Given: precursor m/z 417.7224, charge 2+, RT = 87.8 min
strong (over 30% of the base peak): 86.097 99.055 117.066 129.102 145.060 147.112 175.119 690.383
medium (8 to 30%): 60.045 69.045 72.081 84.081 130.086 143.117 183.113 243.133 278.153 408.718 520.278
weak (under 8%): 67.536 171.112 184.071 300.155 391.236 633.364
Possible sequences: {"GSGIELMK": "confident, 99%"}
Modified residues: none
Theoretical neutral mass: 833.4317 Da
Error: -1.7 ppm
Cleavages seen: 6 of 7
Protein match: Metallopeptidase (PP_2238, Q88KQ2)
Residues: 119-126
Stretches of unproven order: G1-S2
Fragment annotation: S immonium = 60.045 | K-NH3 immonium = 84.081 | L/I immonium = 86.097 | a2 = 117.066 | y1-H2O = 129.102 | y1-NH3 = 130.086 | int. GI-CO = 143.117 | b2 = 145.060 | y1 = 147.112 | int. GI = 171.112 | b3-H2O = 184.071 | int. IE = 243.133 | y2 = 278.153 | int. GIE = 300.155 | y3 = 391.236 | prec-H2O 2+ = 408.718 | y4 = 520.278 | y5 = 633.364 | y6 = 690.383

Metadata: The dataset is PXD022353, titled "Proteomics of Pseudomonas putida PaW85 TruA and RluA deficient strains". This one is from Pseudomonas putida KT2440. The sample: strain: PaW85 (KT2440 isogenic); material: whole cells; genotype: rluA deletion; medium: M9 glucose + casamino acids; time: mid-log phase. The proteins underwent trypsin digestion. Acquisition was done on LTQ Orbitrap XL.